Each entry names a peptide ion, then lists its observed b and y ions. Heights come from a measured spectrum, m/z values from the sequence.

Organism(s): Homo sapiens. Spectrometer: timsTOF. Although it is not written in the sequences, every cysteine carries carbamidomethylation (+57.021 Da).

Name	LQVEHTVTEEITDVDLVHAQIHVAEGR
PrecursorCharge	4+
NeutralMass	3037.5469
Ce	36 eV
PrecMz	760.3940
   mass/charge              I     annotation
       242.150             75            b_2
       341.218             53            b_3
       361.183             65            y_3
       432.220             47            y_4
       490.767             42          y_9^2
       531.289             58            y_5
       559.297             56         y_10^2
       583.788             51         b_10^2
       607.320             43            b_5
       608.831             66         y_11^2
       665.373             51         y_12^2
       668.347             69            y_6
       690.854             42         b_12^2
       708.367             53            b_6
       722.886             84         y_13^2
       772.421             64         y_14^2
       807.436             31            b_7
       829.934             97         y_15^2
       880.458             79         y_16^2
       908.484             36            b_8
       909.490            100            y_8
       937.000             85         y_17^2
       961.491             46         b_17^2
       980.527             50            y_9
      1001.521             69         y_18^2
      1037.526             40            b_9
      1116.566             45         y_20^2
      1117.586             55           y_10
      1166.101              8         y_21^2
      1166.569             71           b_10

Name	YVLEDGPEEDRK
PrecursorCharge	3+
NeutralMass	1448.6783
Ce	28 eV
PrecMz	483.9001
   mass/charge              I     annotation
       263.139             41            b_2
       303.214             27            y_2
       415.704             41          y_7^2
       418.241             40            y_3
       473.217              4          y_8^2
       537.739             37          y_9^2
       547.283             31            y_4
       594.281            100         y_10^2
       643.815             23         y_11^2
       676.326             41            y_5
       677.314             41            b_6
       773.379             21            y_6
       774.367             14            b_7
       830.400             41            y_7
       945.427             40            y_8
      1074.470             20            y_9

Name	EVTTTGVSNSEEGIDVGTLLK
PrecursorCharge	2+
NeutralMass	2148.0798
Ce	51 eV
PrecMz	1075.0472
   mass/charge              I     annotation
       330.166            100            b_3
       431.214             74            b_4
       630.419             40            y_6
       688.351             92            b_7
       745.445             73            y_7
       915.551             27            y_9
      1105.501             66           b_11
      1260.668             92           y_12
      1374.711             71           y_13
      1617.833             75           y_16

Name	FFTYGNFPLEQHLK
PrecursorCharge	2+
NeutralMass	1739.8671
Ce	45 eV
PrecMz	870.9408
   mass/charge              I     annotation
       295.144             47            b_2
       396.192             31            b_3
       397.256             26            y_3
       525.314             18            y_4
       559.255             15            b_4
       616.277              4            b_5
       654.357             23            y_5
       730.320             20            b_6
       767.441             23            y_6
       864.494            100            y_7
       877.388             12            b_7
      1011.562             29            y_8
      1087.525              4            b_9
      1125.605             18            y_9
      1182.627             18           y_10
      1345.690             15           y_11
      1446.738             19           y_12

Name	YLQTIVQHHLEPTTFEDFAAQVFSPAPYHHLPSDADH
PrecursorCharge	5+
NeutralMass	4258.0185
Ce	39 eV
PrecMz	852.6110
   mass/charge              I     annotation
       641.253             80            y_6
       644.789             44         y_11^2
       728.834             95         y_13^2
       754.337             37            y_7
       772.350             57         y_14^2
       831.436            100         b_14^2
       845.884             61         y_15^2
       891.396              8            y_8
       895.418             64         y_16^2
       904.970             53         b_15^2
       959.448             69         y_17^2
       969.491             63         b_16^2
       994.966             63         y_18^2
      1027.005             81         b_17^2
      1100.539             60         b_18^2
      1136.058             71         b_19^2
      1233.674             31           b_10

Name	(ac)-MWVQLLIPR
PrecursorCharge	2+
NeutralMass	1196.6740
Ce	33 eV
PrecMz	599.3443
   mass/charge              I     annotation
       272.172             12            y_2
       360.138             43            b_2
       385.256             38            y_3
       459.206             31            b_3
       498.340             56            y_4
       587.265             33            b_4
       611.424             63            y_5
       700.349             66            b_5
       739.482            100            y_6
       813.433             31            b_6
       838.551             40            y_7
      1024.630             68            y_8

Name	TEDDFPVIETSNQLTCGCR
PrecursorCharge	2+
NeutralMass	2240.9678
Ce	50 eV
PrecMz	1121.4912
   mass/charge              I     annotation
       335.150             76            y_2
       461.151             26            b_4
       552.202             54            y_4
       608.220            100            b_5
       653.249             34            y_5
       705.273             93            b_6
       766.333             70            y_6
       894.392             84            y_7
       917.425             35            b_8
      1046.468             77            b_9
      1095.467             16            y_9
      1196.515             62           y_10
      1438.641             78           y_12

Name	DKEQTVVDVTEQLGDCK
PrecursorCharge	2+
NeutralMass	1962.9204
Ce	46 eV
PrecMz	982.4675
   mass/charge              I     annotation
       307.143             69            y_2
       701.346             18            b_6
       720.334             81            y_6
       800.415             45            b_7
       915.442             30            b_8
      1014.510             91            b_9
      1049.493            100            y_9
      1263.589             18           y_11
      1485.743             24           b_13